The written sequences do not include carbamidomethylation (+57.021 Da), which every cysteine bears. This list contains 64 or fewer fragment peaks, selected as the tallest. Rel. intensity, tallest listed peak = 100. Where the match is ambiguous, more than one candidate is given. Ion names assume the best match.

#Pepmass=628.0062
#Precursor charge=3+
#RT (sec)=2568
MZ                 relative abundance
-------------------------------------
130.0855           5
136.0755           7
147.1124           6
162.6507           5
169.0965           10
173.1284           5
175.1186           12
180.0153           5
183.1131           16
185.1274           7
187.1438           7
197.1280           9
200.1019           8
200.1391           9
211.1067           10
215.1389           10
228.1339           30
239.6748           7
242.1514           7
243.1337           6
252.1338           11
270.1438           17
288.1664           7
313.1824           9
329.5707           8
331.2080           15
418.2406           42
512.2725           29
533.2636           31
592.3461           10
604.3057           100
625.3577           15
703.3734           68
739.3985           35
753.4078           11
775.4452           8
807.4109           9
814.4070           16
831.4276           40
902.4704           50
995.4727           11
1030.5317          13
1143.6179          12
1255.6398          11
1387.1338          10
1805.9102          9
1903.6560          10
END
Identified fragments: 175.1186 (y1 +R); 331.2080 (y3 +VG); 418.2406 (y4 +S); 533.2636 (y5 +D); 604.3057 (y6 +A); 703.3734 (y7 +V); 831.4276 (y8 +Q); 902.4704 (y9 +A); 1030.5317 (y10 +Q); 1143.6179 (y11 +L); 228.1339 (b2 +IN); 739.3985 (b7); 814.4070 (y8-NH3); 1255.6398 (y12-NH3); 211.1067 (b2-NH3); 592.3461 (b6-H2O); 200.1391 (a2); 169.0965 (internal PA); 187.1438 (internal TL-CO); 197.1280 (internal TL-H2O); 200.1019 (internal QA); 215.1389 (internal TL); 242.1514 (internal LQ); 243.1337 (internal LE); 252.1338 (internal PAT-H2O); 270.1438 (internal PAT); 512.2725 (internal PATLE); 625.3577 (internal PATLEL)
Peptide: INPATLELQAQVADSVGR
How sure: confident, 99%
Formula: C80H136N24O28; Monoisotopic mass: 1880.9956 Da; Share of listed intensity explained: 80%; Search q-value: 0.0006; Protein: Dehydratase small subunit (HMP0721_1965, E6MIY0); Organism: Pseudoramibacter alactolyticus

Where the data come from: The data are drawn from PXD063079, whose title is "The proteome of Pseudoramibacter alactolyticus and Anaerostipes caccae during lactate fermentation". The study's record names Anaerostipes caccae and Pseudoramibacter alactolyticus. Recorded for this sample: material: cells; time: mid-exponential phase. Protein cleavage by trypsin. Instrument and fragmentation method: Q Exactive, HCD.